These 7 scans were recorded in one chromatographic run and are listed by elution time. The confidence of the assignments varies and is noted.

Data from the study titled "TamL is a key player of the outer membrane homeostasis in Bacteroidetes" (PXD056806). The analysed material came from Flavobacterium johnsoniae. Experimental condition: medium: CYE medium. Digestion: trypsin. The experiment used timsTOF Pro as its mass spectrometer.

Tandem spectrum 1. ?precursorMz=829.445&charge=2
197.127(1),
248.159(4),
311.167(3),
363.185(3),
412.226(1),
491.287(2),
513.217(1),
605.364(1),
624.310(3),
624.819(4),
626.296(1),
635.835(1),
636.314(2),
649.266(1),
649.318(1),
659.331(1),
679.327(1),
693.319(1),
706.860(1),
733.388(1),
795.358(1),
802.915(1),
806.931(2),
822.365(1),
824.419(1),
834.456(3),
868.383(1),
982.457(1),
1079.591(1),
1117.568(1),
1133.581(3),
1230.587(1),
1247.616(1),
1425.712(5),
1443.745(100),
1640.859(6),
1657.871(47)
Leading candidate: TIPVNGGNATEIKDTK
Estimated confidence: 90%
Peaks accounted for: 197.127: b2-H2O+; 248.159: y2+; 363.185: y3+; 491.287: y4+; 624.310: y12++; 824.419: b9+; 834.456: y7+; 1133.581: y11+; 1230.587: y12-NH3+; 1247.616: y12+; 1425.712: y14-H2O+; 1443.745: y14+; 1657.871: precursor+

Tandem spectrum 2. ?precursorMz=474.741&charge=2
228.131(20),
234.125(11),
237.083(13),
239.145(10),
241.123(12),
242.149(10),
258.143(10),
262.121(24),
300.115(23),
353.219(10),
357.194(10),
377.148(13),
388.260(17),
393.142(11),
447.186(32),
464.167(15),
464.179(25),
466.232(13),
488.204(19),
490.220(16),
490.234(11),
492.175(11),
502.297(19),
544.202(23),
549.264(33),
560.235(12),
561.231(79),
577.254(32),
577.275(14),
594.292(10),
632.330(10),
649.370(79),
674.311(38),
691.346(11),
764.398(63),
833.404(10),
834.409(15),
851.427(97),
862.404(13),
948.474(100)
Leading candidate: PSDFNLQK
Estimated confidence: 99%
Peaks accounted for: 234.125: int(FN-CO); 242.149: int(LQ); 258.143: y2-NH3+; 262.121: int(FN); 300.115: b3+; 377.148: int(DFN); 388.260: y3+; 447.186: b4+; 464.179: int(SDFN); 466.232: precursor-NH3++; 502.297: y4+; 544.202: b5-NH3+; 561.231: b5+; 632.330: y5-NH3+; 649.370: y5+; 674.311: b6+; 764.398: y6+; 833.404: y7-H2O+; 834.409: y7-NH3+; 851.427: y7+; 948.474: precursor+

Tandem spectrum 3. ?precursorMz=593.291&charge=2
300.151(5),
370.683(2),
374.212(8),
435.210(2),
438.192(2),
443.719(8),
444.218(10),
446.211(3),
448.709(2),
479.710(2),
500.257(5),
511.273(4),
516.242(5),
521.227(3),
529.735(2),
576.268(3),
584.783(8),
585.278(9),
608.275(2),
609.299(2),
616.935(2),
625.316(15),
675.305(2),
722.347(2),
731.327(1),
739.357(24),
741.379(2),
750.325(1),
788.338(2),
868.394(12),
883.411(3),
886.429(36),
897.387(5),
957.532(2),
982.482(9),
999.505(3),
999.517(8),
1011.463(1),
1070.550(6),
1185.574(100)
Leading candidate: DAIFNNHAQR
Estimated confidence: 99%
Peaks accounted for: 300.151: b3+; 374.212: y3+; 435.210: y7-NH3++; 443.719: y7++; 500.257: y8++; 511.273: y4+; 584.783: precursor-NH3++; 625.316: y5+; 675.305: b6+; 739.357: y6+; 883.411: b8+; 886.429: y7+; 982.482: y8-NH3+; 999.517: y8+; 1011.463: b9+; 1070.550: y9+; 1185.574: precursor+

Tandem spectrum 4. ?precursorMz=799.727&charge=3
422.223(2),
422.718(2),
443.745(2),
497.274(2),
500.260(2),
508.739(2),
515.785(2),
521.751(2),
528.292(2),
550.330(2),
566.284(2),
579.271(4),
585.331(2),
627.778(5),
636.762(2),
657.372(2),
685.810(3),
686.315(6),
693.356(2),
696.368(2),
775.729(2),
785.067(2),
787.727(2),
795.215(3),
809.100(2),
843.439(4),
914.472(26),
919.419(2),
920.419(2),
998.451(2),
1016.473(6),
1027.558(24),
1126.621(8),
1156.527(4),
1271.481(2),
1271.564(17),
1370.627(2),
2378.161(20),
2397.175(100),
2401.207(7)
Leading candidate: KPEAAAQFALVN(-17.03)GTPGGTSSYGYK
Estimated confidence: 40%
Alternative assignments: another sequence or form [60%]
Peaks accounted for: 422.223: b8++; 497.274: b5+; 508.739: y10++; 685.810: y14++; 686.315: y6-H2O+; 696.368: b7+; 843.439: b8+; 914.472: b9+; 919.419: y9+; 920.419: y9+ isotope; 1016.473: y10+; 1027.558: b10+; 1126.621: b11+; 1156.527: y12-H2O+; 1271.564: y13+; 1370.627: y14+; 2397.175: precursor+

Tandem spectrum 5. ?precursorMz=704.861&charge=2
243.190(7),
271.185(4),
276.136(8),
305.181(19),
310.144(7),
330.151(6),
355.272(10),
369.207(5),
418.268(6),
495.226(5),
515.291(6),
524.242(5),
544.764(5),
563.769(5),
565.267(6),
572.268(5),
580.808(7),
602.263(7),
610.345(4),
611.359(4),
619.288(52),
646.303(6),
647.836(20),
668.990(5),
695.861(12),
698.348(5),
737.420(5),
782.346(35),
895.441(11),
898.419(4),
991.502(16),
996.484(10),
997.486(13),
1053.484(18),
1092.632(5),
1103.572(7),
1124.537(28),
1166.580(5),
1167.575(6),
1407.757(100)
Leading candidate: AVAIIFM(+15.99)NNNER selected as M+1
Estimated confidence: 60%
Alternative assignments: another sequence or form [40%]
Peaks accounted for: 646.303: y5+; 1053.484: y8+; 1166.580: y9+; 1167.575: y9+ isotope

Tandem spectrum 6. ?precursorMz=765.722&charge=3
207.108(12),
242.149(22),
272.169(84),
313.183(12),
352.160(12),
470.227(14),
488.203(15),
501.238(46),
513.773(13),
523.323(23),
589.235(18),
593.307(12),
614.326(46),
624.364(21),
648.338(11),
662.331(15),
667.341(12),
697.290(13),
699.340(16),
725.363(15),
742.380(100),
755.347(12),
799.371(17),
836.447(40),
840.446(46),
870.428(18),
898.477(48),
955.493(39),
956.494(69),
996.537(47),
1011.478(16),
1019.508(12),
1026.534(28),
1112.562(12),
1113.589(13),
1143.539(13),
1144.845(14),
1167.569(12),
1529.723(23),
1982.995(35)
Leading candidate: AGIAPLTTDGVN(+0.98)ASAGGVQINDPR
Estimated confidence: 90%
Peaks accounted for: 242.149: b3+; 272.169: y2+; 313.183: b4+; 501.238: y4+; 513.773: y10++; 523.323: b6+; 614.326: y5+; 624.364: b7+; 725.363: y6-NH3+; 742.380: y6+; 840.446: b9+; 898.477: y8+; 955.493: y9+; 996.537: b11+; 1026.534: y10+; 1112.562: y23++; 1167.569: y12-NH3+; 1982.995: y20+

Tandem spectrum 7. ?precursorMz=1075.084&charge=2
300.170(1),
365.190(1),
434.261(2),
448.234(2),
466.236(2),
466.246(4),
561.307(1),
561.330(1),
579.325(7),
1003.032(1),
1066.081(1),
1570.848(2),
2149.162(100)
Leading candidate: GAHVTLPGIDATQLTGLAGQTK
Estimated confidence: 60%
Alternative assignments: another sequence or form [40%]
Peaks accounted for: 365.190: b4+; 448.234: b5-H2O+; 466.246: b5+; 561.307: b6-H2O+; 579.325: b6+; 1066.081: precursor-H2O++; 1570.848: y16+; 2149.162: precursor+